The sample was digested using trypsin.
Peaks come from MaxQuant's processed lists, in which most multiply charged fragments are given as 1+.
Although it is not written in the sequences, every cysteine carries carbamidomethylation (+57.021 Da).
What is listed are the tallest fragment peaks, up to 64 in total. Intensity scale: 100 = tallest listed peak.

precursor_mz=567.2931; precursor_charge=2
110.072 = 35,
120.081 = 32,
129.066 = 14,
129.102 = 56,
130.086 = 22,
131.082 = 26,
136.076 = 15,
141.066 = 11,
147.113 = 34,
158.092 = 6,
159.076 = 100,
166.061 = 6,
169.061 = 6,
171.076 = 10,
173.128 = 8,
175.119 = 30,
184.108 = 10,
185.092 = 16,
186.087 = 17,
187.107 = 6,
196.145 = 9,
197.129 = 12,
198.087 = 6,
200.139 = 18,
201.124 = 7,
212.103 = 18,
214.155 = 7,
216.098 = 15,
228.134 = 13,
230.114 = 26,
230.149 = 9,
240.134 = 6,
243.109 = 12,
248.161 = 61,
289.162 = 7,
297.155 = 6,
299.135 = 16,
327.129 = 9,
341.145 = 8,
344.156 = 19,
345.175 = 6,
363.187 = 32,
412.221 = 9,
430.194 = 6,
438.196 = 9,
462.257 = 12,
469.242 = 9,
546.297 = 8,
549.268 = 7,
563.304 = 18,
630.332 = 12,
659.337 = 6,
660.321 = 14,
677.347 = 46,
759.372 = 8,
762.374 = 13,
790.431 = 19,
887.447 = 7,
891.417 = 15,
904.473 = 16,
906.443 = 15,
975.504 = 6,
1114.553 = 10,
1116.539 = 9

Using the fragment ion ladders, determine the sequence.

Precursor (2+) at m/z 567.2931: neutral mass 1132.572 Da.

y ions read from the C-terminal end; the starting point is water plus a proton (19.018):
y1 147.113: +128.095 = K
y2 248.161: +101.048 = T
y3 363.187: +115.026 = D
y4 462.257: +99.070 = V
y5 563.304: +101.047 = T
y6 677.347: +114.043 = N
y7 790.431: +113.084 = L/I
y8 904.473: +114.042 = N
y9 975.504: +71.031 = A
Final y -> MH+: 158.07 = a mass that would fit A + S, or G + T

b ladder, read from the N-terminal end, beginning with a proton (1.007):
b2 159.076: +158.069 = a mass that would fit A + S, or G + T
b3 230.114: +71.038 = A
b4 344.156: +114.042 = N

Putting the steps together: <gap 158.069>ANLNTVDTK. This is not a full sequence. Any L could be I.

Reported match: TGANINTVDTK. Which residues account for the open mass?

Gap 158.069 -> TG (158.069)
Calculated mass 1132.572 Da; observed 1132.572 Da.

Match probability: 0.90
Alternative assignments: TGANLNTVDTK (0.05)
Fragment ions for the first candidate:
- internal-GA, 129.066
- y1-18, 129.102
- y1-17, 130.086
- a2, 131.082
- b2-18, 141.066
- y1, 147.113
- internal-AN-28, 158.092
- b2, 159.076
- internal-TV-28, 173.128
- internal-AN, 186.087
- internal-NT-18, 198.087
- internal-NI-28, 200.139
- internal-TV, 201.124
- b3-18, 212.103
- internal-NT, 216.098
- internal-NI, 228.134
- b3, 230.114
- y2-18, 230.149
- internal-GAN, 243.109
- y2, 248.161
- b4-17, 327.129
- b4, 344.156
- y3-18, 345.175
- y3, 363.187
- internal-NTVD, 430.194
- y4, 462.257
- y5, 563.304
- y6-18, 659.337
- y6-17, 660.321
- y6, 677.347
- y7, 790.431
- y8-17, 887.447
- y8, 904.473
- y9, 975.504